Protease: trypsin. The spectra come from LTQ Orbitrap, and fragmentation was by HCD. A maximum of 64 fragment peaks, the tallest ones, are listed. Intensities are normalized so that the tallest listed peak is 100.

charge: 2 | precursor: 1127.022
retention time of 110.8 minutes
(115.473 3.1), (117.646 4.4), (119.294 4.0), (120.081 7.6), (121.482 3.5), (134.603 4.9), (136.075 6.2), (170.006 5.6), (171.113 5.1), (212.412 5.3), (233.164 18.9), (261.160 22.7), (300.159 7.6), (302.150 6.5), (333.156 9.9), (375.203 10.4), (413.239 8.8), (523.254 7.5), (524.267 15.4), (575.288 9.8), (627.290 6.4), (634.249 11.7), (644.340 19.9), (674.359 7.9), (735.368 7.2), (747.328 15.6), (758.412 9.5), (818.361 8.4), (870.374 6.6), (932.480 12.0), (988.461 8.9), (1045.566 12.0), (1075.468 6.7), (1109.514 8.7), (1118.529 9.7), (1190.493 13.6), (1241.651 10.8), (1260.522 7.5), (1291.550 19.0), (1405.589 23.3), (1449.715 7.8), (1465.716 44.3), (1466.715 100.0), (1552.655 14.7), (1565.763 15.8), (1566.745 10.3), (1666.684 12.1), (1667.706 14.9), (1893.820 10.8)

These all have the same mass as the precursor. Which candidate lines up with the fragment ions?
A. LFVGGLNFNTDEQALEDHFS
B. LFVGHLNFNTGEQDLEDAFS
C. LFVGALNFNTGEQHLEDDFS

(A)

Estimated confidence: 99%
Identified fragments:
m/z 120.081: imm. F
m/z 233.164: a2
m/z 261.160: b2
m/z 375.203: int(LNF)
m/z 634.249: y5
m/z 747.328: y6
m/z 818.361: y7
m/z 1075.468: y9
m/z 1118.529: p-NH3²⁺
m/z 1190.493: y10
m/z 1291.550: y11
m/z 1405.589: y12
m/z 1552.655: y13
m/z 1666.684: y14
m/z 1893.820: y17